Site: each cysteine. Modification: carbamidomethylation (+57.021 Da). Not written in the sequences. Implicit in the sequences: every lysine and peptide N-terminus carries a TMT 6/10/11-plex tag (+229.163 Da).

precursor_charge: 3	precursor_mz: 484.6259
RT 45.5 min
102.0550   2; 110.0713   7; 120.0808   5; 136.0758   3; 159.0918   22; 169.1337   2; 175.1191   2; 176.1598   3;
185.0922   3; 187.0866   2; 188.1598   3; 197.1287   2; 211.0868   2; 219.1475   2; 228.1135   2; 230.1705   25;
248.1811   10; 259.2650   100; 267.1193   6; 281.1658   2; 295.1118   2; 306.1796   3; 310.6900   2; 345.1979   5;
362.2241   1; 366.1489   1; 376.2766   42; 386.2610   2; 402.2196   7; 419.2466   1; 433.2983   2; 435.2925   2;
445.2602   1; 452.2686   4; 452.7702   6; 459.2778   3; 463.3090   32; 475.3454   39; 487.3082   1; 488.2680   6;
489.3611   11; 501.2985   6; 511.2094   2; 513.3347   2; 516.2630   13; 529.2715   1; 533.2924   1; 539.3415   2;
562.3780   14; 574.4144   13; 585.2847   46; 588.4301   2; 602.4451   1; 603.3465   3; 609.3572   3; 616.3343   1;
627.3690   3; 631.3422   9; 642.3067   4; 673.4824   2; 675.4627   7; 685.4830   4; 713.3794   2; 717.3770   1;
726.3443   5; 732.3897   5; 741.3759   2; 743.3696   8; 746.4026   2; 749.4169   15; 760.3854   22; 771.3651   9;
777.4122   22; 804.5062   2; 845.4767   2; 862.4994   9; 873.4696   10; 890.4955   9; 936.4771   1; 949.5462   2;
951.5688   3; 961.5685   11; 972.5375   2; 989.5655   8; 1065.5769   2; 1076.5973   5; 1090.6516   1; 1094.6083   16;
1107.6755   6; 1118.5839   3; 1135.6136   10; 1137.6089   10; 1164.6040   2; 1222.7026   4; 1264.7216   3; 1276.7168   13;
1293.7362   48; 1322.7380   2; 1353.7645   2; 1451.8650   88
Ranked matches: {"DRFELVSK": "almost certain, 99%"}
Molecular formula: C60[13C]8H112N14[15N]2O18 | Monoisotopic mass: 1450.8550 Da | Precursor error: +0.6 ppm | Protein: UvrABC system protein B (uvrB, P37954) | Protein positions: 3-10 | Protein's organism: Bacillus subtilis | Neutral mass: 1450.856 Da | Order not fixed by the main ion series: none
Labelled peaks:
102.0550 imm(E)
120.0808 imm(F)
230.1705 whole tag
345.1979 b1
376.2766 y1
463.3090 y2
501.2985 b2
562.3780 y3
631.3422 b3-NH3
675.4627 y4
749.4169 a4
760.3854 b4-NH3
777.4122 b4
804.5062 y5
862.4994 a5
873.4696 b5-NH3
890.4955 b5
951.5688 y6
961.5685 a6
972.5375 b6-NH3
989.5655 b6
1076.5973 b7
1090.6516 y7-NH3
1107.6755 y7
1451.8650 precursor

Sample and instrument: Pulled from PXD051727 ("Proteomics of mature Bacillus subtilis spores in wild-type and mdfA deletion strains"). The sample comes from Bacillus subtilis PY79. Digestion enzyme: trypsin. Measured on Orbitrap Fusion.